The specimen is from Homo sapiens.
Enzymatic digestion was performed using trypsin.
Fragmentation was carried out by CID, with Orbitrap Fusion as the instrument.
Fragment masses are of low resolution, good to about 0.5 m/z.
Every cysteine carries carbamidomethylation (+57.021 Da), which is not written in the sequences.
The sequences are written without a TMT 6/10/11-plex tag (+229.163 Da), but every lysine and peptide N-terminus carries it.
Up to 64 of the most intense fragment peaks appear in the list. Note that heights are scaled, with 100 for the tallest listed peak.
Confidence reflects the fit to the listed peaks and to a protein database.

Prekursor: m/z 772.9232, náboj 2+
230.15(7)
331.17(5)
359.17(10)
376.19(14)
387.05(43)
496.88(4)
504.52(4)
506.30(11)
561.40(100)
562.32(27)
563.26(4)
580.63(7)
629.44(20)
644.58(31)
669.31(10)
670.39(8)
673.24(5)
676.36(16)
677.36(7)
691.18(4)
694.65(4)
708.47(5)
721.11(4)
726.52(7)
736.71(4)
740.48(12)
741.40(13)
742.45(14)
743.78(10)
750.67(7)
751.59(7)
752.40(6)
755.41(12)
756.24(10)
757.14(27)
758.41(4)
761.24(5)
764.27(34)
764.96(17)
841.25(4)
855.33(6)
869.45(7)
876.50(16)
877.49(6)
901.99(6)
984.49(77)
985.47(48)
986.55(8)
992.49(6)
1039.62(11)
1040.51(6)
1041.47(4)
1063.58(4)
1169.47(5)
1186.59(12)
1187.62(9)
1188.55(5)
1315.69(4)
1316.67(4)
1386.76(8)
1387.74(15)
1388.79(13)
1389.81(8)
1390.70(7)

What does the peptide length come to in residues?
Its length is 9 residues.

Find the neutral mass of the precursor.
Result 1543.832 Da; calc: (m/z − 1.00728) × 2.

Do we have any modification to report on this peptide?
No, nothing to report.

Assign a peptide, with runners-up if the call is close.
EFYTVDGQK, probability 99%

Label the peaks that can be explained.
y1 376.19, y3 561.40, y4 676.36, y6 876.50, y7 1039.62, y8 1186.59, b1 359.17, b2 506.30, b3 669.31, b5 869.45, b6 984.49, b7 1041.47, b8 1169.47, y5-NH3 758.41, a1 331.17, precursor-H2O^2 764.27, y3 iso1 562.32, y4 iso1 677.36, y6 iso1 877.49, b6 iso1 985.47, y7 iso1 1040.51, y8 iso1 1187.62

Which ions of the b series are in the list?
b1, b2, b3, b5, b6, b7 and b8.

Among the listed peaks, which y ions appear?
y1, y3, y4, y6, y7 and y8.

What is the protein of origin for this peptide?
Cell surface hyaluronidase CEMIP2 (CEMIP2, Q9UHN6), residues 382 to 390.

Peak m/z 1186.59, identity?
m/z 1186.59 corresponds to y8, i.e. the last 8 residues (FYTVDGQK), charge 1+.